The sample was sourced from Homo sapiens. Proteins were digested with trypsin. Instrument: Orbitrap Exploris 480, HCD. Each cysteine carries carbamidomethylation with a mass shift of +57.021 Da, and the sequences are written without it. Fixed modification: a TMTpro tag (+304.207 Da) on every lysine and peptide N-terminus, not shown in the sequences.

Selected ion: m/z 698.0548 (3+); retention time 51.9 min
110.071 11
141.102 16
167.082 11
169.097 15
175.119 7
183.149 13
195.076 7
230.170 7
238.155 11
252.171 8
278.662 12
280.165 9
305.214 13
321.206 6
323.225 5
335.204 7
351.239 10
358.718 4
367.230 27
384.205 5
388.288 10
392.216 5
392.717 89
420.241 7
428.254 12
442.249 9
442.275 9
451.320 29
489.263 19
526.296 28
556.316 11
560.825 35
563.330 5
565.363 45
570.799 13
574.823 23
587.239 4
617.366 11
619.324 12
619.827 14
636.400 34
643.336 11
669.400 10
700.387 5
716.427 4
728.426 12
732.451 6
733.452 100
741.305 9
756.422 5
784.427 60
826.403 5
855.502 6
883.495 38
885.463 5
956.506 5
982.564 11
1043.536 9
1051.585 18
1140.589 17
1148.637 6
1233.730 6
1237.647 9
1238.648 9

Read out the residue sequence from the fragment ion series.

The precursor is at m/z 698.0548, its charge is 3+, and its neutral mass is 2091.143 Da.

The y series goes from the C-terminus, and its starting value is water plus a proton (19.018):
y1 451.320: +432.302 = K(+304.21)
y2 565.363: +114.043 = N
y3 636.400: +71.037 = A
y4 733.452: +97.052 = P
Remaining mass between the last y ion and MH+: 1358.70 = a stretch of undetermined residues

b ladder, read from the N-terminal end, beginning with a proton (1.007):
b1 442.275: +441.268 = H with the terminal +304.21
b2 556.316: +114.041 = N
b3 669.400: +113.084 = L/I
b4 784.427: +115.027 = D
b5 883.495: +99.068 = V
b6 982.564: +99.069 = V

Given the precursor mass, the b ion at 982.564 and the y ion at 733.452 break bonds that are 377.14 apart: a stretch of undetermined residues

Sequence with mass gaps: HNLDVV[377.14 Da]PANK. Each L may be isoleucine.

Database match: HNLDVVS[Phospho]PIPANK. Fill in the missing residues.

S[Phospho]PI weighs 377.135, for the gap of 377.14.
The peptide's calculated mass is 2091.137 Da.

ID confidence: 99%
Fragment annotation: 451.320 = y1+ +K, 565.363 = y2+ +N, 636.400 = y3+ +A, 733.452 = y4+ +P, 367.230 = y4++, 442.275 = b1+ +H, 556.316 = b2+ +N, 278.662 = b2++, 669.400 = b3+ +L, 335.204 = b3++, 784.427 = b4+ +D, 392.717 = b4++, 883.495 = b5+ +V, 442.249 = b5++, 982.564 = b6+ +V, 716.427 = y4-NH3+, 358.718 = y4-NH3++, 384.205 = b4-NH3++, 1051.585 = b7-H3PO4+, 526.296 = b7-H3PO4++, 1148.637 = b8-H3PO4+, 574.823 = b8-H3PO4++, 855.502 = a5+, 141.102 = int(PA-CO), 169.097 = int(PA), 110.071 = immonium H, 305.214 = intact tag